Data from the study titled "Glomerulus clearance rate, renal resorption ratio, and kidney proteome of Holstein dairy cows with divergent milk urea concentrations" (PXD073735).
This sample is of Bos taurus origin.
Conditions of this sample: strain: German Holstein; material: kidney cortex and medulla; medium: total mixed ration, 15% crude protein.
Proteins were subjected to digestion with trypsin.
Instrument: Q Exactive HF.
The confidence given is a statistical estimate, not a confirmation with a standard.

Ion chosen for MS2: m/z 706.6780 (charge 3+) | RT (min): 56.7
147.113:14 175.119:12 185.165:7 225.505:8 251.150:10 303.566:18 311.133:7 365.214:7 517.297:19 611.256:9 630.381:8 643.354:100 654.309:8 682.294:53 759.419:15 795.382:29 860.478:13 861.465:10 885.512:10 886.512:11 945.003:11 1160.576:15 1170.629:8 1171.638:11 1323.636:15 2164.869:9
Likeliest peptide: HIDC(pam)AAIYGNETEIGEALK
Confidence: almost certain
Also possible: -
Elemental formula: C91H144N24O32S | Share of listed intensity explained: 46% | Bond coverage: 10 of 18 | From protein: Aldo-keto reductase family 1 member A1 (AKR1A1, Q3ZCJ2) | Location: 43-61 | Observed mass: 2117.012 Da | Order not fixed by the main ion series: H1-I2, D3-A5, G9-E11, G15-L18
Fragment ions:
b6	682.29
b7	795.38
y5	517.30
y11	1160.58
y12	1323.64
y7	759.42
y1	147.11
y8	860.48
b2	251.15
b5	611.26
y6	630.38